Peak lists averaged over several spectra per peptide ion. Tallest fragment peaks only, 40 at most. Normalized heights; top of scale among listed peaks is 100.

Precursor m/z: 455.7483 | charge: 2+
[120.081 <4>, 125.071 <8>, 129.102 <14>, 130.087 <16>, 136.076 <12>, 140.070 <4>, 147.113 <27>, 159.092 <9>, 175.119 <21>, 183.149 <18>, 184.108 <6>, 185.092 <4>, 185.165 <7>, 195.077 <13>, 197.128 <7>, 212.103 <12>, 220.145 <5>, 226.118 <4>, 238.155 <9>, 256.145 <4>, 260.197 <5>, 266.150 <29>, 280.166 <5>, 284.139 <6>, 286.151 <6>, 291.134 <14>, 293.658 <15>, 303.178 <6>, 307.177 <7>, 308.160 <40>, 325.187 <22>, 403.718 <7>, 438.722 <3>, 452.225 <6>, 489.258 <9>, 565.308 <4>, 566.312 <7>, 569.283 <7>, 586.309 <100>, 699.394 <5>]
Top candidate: NPIPWQR, 0.99
Mods: none; Formula: C42H63N13O10; Calculated monoisotopic mass: 909.4821 Da; Intensity explained: 57%; Cleavages seen: 5 of 6; Order taken from the database: N1-P2
Fragment assignments: [(159.09, "Imm-W"), (175.12, "y1"), (184.11, "a2"), (195.08, "b2-NH3"), (212.10, "b2"), (256.15, "internal PW-CO"), (284.14, "internal PW"), (286.15, "y2-NH3"), (293.66, "y4++"), (303.18, "y2"), (307.18, "b3-H2O"), (308.16, "b3-NH3"), (325.19, "b3"), (489.26, "y3"), (569.28, "y4-NH3"), (586.31, "y4"), (699.39, "y5")]

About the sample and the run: The sample is from Escherichia coli. Fragmentation mode: HCD.